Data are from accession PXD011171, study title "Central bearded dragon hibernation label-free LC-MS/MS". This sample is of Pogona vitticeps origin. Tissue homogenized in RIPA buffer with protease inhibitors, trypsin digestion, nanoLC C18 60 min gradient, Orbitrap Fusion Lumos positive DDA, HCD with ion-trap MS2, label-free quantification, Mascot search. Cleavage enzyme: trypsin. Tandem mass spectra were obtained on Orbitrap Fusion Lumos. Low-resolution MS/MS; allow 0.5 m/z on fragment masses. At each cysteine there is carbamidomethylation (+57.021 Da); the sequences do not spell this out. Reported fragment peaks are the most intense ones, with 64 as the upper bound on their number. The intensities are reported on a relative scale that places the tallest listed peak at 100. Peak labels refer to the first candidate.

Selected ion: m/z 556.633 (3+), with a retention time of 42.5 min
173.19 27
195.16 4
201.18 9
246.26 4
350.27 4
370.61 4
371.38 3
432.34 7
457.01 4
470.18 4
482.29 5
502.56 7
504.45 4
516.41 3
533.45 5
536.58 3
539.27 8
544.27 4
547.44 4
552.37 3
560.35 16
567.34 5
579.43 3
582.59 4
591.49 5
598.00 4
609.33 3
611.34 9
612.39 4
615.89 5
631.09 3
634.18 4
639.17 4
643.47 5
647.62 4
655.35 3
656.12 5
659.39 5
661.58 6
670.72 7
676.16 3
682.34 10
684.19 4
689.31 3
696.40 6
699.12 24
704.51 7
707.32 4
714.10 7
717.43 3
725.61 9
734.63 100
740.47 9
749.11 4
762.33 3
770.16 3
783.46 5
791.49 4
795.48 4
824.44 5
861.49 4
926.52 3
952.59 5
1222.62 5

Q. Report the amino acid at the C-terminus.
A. Lysine, symbol K.

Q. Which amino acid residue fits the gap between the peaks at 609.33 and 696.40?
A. Gap 87.07: serine (S), residue mass 87.03.

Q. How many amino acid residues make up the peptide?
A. Residues: 15.

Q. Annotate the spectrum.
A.
173.19 → a2+
201.18 → b2+
246.26 → y2+
533.45 → y9++
609.33 → y5+
611.34 → b11++
655.35 → y11++
696.40 → y6+
699.12 → y12++
725.61 → y13-H2O++
734.63 → y13++
824.44 → y7+
952.59 → y8+
1222.62 → b11+

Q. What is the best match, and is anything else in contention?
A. SLASEDIKKSYAEVK
Assignment confidence: 99%